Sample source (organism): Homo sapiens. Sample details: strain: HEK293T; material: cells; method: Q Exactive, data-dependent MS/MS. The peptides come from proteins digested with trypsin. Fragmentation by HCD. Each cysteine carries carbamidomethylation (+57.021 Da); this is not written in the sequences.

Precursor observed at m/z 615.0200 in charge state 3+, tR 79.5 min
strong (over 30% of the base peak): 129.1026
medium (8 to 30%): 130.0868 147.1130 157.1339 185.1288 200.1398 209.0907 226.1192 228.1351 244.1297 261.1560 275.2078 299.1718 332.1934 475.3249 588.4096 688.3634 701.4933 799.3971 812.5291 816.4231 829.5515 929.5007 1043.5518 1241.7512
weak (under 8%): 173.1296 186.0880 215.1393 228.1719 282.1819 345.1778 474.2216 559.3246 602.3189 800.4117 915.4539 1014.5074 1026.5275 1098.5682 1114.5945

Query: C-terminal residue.
Lysine (K)

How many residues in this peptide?
Number of residues: 16.

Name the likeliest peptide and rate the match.
1. DKTEKPDTVQLLTVKK, probability 90%

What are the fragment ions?
129.1026 -> y1-H2O, 130.0868 -> y1-NH3, 147.1130 -> y1, 226.1192 -> b2-H2O, 244.1297 -> b2, 275.2078 -> y2, 345.1778 -> b3, 474.2216 -> b4, 475.3249 -> y4, 588.4096 -> y5, 602.3189 -> b5, 701.4933 -> y6, 812.5291 -> y7-NH3, 829.5515 -> y7, 1014.5074 -> b9, 1241.7512 -> y11

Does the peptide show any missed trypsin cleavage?
Total missed: 2 (after K2 and K15).

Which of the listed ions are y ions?
y1, y2, y4, y5, y6, y7 and y11.

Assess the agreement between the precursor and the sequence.
Computed m/z 615.0227, giving -4.4 ppm error.

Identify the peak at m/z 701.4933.
m/z 701.4933 corresponds to y6, i.e. the last 6 residues (LLTVKK), charge 1+.